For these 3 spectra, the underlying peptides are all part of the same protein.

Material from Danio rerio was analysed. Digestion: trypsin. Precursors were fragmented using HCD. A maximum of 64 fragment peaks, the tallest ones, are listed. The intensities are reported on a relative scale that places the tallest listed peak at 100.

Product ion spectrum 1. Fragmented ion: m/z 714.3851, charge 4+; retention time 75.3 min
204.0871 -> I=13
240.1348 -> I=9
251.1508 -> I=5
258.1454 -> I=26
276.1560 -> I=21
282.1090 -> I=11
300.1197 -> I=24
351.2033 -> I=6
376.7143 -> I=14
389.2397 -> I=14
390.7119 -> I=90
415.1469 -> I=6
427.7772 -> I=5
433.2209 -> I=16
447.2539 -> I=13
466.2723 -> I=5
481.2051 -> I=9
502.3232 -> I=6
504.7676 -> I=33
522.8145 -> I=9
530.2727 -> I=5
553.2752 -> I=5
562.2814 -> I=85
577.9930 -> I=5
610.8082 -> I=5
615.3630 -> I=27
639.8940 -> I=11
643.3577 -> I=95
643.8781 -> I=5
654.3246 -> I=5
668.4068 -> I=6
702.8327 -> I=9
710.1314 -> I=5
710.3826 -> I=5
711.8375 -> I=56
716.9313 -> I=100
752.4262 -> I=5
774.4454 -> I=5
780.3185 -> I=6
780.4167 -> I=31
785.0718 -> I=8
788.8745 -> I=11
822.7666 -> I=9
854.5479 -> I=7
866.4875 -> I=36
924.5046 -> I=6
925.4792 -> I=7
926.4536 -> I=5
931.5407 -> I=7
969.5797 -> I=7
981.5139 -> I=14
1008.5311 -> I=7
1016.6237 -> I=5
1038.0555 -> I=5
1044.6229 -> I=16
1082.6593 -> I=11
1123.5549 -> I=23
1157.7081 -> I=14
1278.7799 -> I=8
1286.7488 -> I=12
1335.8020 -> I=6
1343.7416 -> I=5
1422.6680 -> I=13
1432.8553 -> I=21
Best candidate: RFEPIHIDDPSDPGPVIDRPVIIEK (0.99)
Peak annotations:
204.0871 -> I=13 = unknown
240.1348 -> I=9 = unknown
251.1508 -> I=5 = int. IH
258.1454 -> I=26 = y2-H2O
276.1560 -> I=21 = y2
282.1090 -> I=11 = int. DPS-H2O
300.1197 -> I=24 = int. DPS
351.2033 -> I=6 = int. PGPV
376.7143 -> I=14 = unknown
389.2397 -> I=14 = y3
390.7119 -> I=90 = b6++
415.1469 -> I=6 = int. DDPS
427.7772 -> I=5 = y7++
433.2209 -> I=16 = b3
447.2539 -> I=13 = b7++
466.2723 -> I=5 = unknown
481.2051 -> I=9 = int. HIDD
502.3232 -> I=6 = y4
504.7676 -> I=33 = b8++
522.8145 -> I=9 = unknown
530.2727 -> I=5 = b4
553.2752 -> I=5 = b9-H2O++
562.2814 -> I=85 = b9++
577.9930 -> I=5 = y16+++
610.8082 -> I=5 = b10++
615.3630 -> I=27 = a5
639.8940 -> I=11 = y11++
643.3577 -> I=95 = b5
643.8781 -> I=5 = unknown
654.3246 -> I=5 = b11++
668.4068 -> I=6 = y12++
702.8327 -> I=9 = b12-H2O++
710.1314 -> I=5 = precursor-NH3++++
710.3826 -> I=5 = precursor-NH3++++ 13C
711.8375 -> I=56 = b12++
716.9313 -> I=100 = y13++
752.4262 -> I=5 = a6
774.4454 -> I=5 = y14++
780.3185 -> I=6 = unknown
780.4167 -> I=31 = b6
785.0718 -> I=8 = b21+++
788.8745 -> I=11 = b14++
822.7666 -> I=9 = b22+++
854.5479 -> I=7 = y7
866.4875 -> I=36 = y16++
924.5046 -> I=6 = unknown
925.4792 -> I=7 = unknown
926.4536 -> I=5 = unknown
931.5407 -> I=7 = unknown
969.5797 -> I=7 = y8
981.5139 -> I=14 = y18++
1008.5311 -> I=7 = b8
1016.6237 -> I=5 = unknown
1038.0555 -> I=5 = y19++
1044.6229 -> I=16 = unknown
1082.6593 -> I=11 = y9
1123.5549 -> I=23 = b9
1157.7081 -> I=14 = unknown
1278.7799 -> I=8 = y11
1286.7488 -> I=12 = unknown
1335.8020 -> I=6 = y12
1343.7416 -> I=5 = unknown
1422.6680 -> I=13 = b12
1432.8553 -> I=21 = y13

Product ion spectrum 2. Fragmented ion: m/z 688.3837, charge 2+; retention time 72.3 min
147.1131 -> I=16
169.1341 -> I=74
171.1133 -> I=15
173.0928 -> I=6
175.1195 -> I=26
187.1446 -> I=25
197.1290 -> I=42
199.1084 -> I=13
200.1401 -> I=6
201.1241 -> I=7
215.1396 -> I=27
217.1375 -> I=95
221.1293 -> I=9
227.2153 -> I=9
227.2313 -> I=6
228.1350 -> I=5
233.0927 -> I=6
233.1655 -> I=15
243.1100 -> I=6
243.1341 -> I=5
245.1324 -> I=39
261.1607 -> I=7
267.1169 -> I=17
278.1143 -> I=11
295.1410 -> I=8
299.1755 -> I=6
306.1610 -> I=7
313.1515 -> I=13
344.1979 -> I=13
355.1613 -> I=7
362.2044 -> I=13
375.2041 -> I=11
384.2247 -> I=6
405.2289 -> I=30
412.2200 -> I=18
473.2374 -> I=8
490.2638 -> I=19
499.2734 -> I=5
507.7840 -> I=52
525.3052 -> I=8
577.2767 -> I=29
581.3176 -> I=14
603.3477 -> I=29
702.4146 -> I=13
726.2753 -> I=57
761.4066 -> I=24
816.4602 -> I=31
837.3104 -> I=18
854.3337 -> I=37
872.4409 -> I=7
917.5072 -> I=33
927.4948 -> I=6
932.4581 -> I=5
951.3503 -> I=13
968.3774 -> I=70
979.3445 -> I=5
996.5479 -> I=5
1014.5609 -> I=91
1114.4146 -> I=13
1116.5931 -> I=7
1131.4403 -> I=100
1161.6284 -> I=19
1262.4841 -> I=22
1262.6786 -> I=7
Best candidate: ITFPTNVIQGSAK (0.99)
Peak annotations:
147.1131 -> I=16 = y1
169.1341 -> I=74 = unknown
171.1133 -> I=15 = unknown
173.0928 -> I=6 = unknown
175.1195 -> I=26 = unknown
187.1446 -> I=25 = a2
197.1290 -> I=42 = b2-H2O
199.1084 -> I=13 = unknown
200.1401 -> I=6 = y2-H2O
201.1241 -> I=7 = y2-NH3
215.1396 -> I=27 = b2
217.1375 -> I=95 = unknown
221.1293 -> I=9 = unknown
227.2153 -> I=9 = unknown
227.2313 -> I=6 = unknown
228.1350 -> I=5 = unknown
233.0927 -> I=6 = unknown
233.1655 -> I=15 = unknown
243.1100 -> I=6 = unknown
243.1341 -> I=5 = unknown
245.1324 -> I=39 = unknown
261.1607 -> I=7 = unknown
267.1169 -> I=17 = unknown
278.1143 -> I=11 = unknown
295.1410 -> I=8 = int. PTN-H2O
299.1755 -> I=6 = unknown
306.1610 -> I=7 = unknown
313.1515 -> I=13 = int. PTN
344.1979 -> I=13 = b3-H2O
355.1613 -> I=7 = unknown
362.2044 -> I=13 = b3
375.2041 -> I=11 = unknown
384.2247 -> I=6 = unknown
405.2289 -> I=30 = unknown
412.2200 -> I=18 = int. PTNV
473.2374 -> I=8 = y5-NH3
490.2638 -> I=19 = y5
499.2734 -> I=5 = y10-NH3++
507.7840 -> I=52 = y10++
525.3052 -> I=8 = int. PTNVI
577.2767 -> I=29 = unknown
581.3176 -> I=14 = y11++
603.3477 -> I=29 = y6
702.4146 -> I=13 = y7
726.2753 -> I=57 = unknown
761.4066 -> I=24 = unknown
816.4602 -> I=31 = y8
837.3104 -> I=18 = unknown
854.3337 -> I=37 = unknown
872.4409 -> I=7 = unknown
917.5072 -> I=33 = y9
927.4948 -> I=6 = unknown
932.4581 -> I=5 = unknown
951.3503 -> I=13 = unknown
968.3774 -> I=70 = unknown
979.3445 -> I=5 = unknown
996.5479 -> I=5 = b9-H2O
1014.5609 -> I=91 = b9
1114.4146 -> I=13 = unknown
1116.5931 -> I=7 = unknown
1131.4403 -> I=100 = unknown
1161.6284 -> I=19 = y11
1262.4841 -> I=22 = unknown
1262.6786 -> I=7 = y12

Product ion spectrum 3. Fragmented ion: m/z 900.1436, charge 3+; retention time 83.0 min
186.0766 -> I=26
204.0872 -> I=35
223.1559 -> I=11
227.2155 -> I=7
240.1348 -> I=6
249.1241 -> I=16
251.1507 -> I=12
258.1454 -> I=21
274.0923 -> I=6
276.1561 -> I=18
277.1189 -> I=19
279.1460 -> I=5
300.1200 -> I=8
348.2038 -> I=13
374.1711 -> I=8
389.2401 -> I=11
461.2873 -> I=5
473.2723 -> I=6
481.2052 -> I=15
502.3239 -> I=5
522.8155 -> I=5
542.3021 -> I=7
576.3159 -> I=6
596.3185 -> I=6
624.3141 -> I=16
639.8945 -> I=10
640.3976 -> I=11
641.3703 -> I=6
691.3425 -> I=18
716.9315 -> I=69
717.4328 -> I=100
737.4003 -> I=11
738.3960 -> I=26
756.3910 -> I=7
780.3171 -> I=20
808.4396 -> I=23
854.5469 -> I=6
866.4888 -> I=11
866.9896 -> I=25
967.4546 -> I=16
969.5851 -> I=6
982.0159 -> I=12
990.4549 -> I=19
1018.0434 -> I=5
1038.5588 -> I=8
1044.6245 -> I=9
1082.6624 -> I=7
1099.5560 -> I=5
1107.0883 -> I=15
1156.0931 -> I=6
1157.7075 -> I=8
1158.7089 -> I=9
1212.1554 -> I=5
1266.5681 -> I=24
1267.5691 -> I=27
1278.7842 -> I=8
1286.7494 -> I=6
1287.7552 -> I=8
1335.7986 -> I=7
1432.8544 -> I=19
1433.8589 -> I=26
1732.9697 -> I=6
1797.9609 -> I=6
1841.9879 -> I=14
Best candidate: FEPIHIDDPSDPGPVIDRPVIIEK (0.99)
Peak annotations:
186.0766 -> I=26 = unknown
204.0872 -> I=35 = unknown
223.1559 -> I=11 = unknown
227.2155 -> I=7 = unknown
240.1348 -> I=6 = unknown
249.1241 -> I=16 = a2
251.1507 -> I=12 = unknown
258.1454 -> I=21 = y2-H2O
274.0923 -> I=6 = unknown
276.1561 -> I=18 = y2
277.1189 -> I=19 = b2
279.1460 -> I=5 = unknown
300.1200 -> I=8 = int. DPS
348.2038 -> I=13 = int. PIH
374.1711 -> I=8 = b3
389.2401 -> I=11 = y3
461.2873 -> I=5 = int. PIHI
473.2723 -> I=6 = unknown
481.2052 -> I=15 = int. HIDD
502.3239 -> I=5 = y4
522.8155 -> I=5 = unknown
542.3021 -> I=7 = unknown
576.3159 -> I=6 = int. PIHID
596.3185 -> I=6 = a5
624.3141 -> I=16 = b5
639.8945 -> I=10 = y11++
640.3976 -> I=11 = y11++ 13C
641.3703 -> I=6 = unknown
691.3425 -> I=18 = int. PIHIDD
716.9315 -> I=69 = y13++
717.4328 -> I=100 = y13++ 13C
737.4003 -> I=11 = b6
738.3960 -> I=26 = unknown
756.3910 -> I=7 = unknown
780.3171 -> I=20 = unknown
808.4396 -> I=23 = unknown
854.5469 -> I=6 = y7
866.4888 -> I=11 = y16++
866.9896 -> I=25 = unknown
967.4546 -> I=16 = b8
969.5851 -> I=6 = unknown
982.0159 -> I=12 = unknown
990.4549 -> I=19 = unknown
1018.0434 -> I=5 = unknown
1038.5588 -> I=8 = unknown
1044.6245 -> I=9 = unknown
1082.6624 -> I=7 = y9
1099.5560 -> I=5 = unknown
1107.0883 -> I=15 = unknown
1156.0931 -> I=6 = unknown
1157.7075 -> I=8 = unknown
1158.7089 -> I=9 = unknown
1212.1554 -> I=5 = unknown
1266.5681 -> I=24 = b11
1267.5691 -> I=27 = b11 13C
1278.7842 -> I=8 = y11
1286.7494 -> I=6 = unknown
1287.7552 -> I=8 = unknown
1335.7986 -> I=7 = y12
1432.8544 -> I=19 = y13
1433.8589 -> I=26 = y13 13C
1732.9697 -> I=6 = unknown
1797.9609 -> I=6 = unknown
1841.9879 -> I=14 = unknown

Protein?
Si:dkey-46g23.5 (a2m3e, F1QS86).

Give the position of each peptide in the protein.
RFEPIHIDDPSDPGPVIDRPVIIEK (25-49), FEPIHIDDPSDPGPVIDRPVIIEK (26-49), ITFPTNVIQGSAK (969-981).

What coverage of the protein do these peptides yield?
38 of 1482 residues, which is 3%.